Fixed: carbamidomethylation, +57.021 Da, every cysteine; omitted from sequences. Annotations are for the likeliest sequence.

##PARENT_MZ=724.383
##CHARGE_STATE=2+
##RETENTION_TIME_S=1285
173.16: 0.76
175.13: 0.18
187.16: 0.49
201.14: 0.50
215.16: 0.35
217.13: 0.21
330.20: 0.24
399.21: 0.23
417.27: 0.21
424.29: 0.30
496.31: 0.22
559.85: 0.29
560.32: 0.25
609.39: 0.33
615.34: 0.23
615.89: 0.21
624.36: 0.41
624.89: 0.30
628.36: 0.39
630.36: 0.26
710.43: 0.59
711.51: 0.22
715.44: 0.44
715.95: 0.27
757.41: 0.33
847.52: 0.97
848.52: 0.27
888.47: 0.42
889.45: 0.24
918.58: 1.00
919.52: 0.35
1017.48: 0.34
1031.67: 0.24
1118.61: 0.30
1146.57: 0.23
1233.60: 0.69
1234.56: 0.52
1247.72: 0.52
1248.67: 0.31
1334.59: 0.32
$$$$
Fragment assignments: 173.16: a2 | 175.13: y1 | 201.14: b2 | 330.20: b3 | 399.21: b4-H2O | 417.27: b4 | 424.29: y7²⁺ | 496.31: y4 | 559.85: y10²⁺ | 609.39: y5 | 615.34: y11-H2O²⁺ | 624.36: y11²⁺ | 710.43: y6 | 711.51: y6 M+1 | 715.44: parent-H2O²⁺ | 847.52: y7 | 848.52: y7 M+1 | 918.58: y8 | 919.52: y8 M+1 | 1031.67: y9 | 1118.61: y10 | 1247.72: y11 | 1248.67: y11 M+1
Putative peptide: TVESLAHTISYAR
Match confidence: 99%
Formula: C63H102N18O21
Theoretical neutral mass: 1446.7467 Da
Explained intensity: 61%
Bond coverage: 9 of 12
Protein: A-type ATP synthase subunit I (Nmar_1693, A9A2R2)
Protein positions: 597-609
Taxon: Nitrosopumilus maritimus
Order not shown by the fragments: T1-V2, S10-A12

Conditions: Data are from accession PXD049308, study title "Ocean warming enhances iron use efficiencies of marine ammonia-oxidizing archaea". This one is from Nitrosopumilus maritimus SCM1. The enzyme used for digestion was trypsin. The mass spectrometer used for acquisition was Orbitrap Fusion. Fragments were measured at unit resolution, so match them within 0.5 m/z.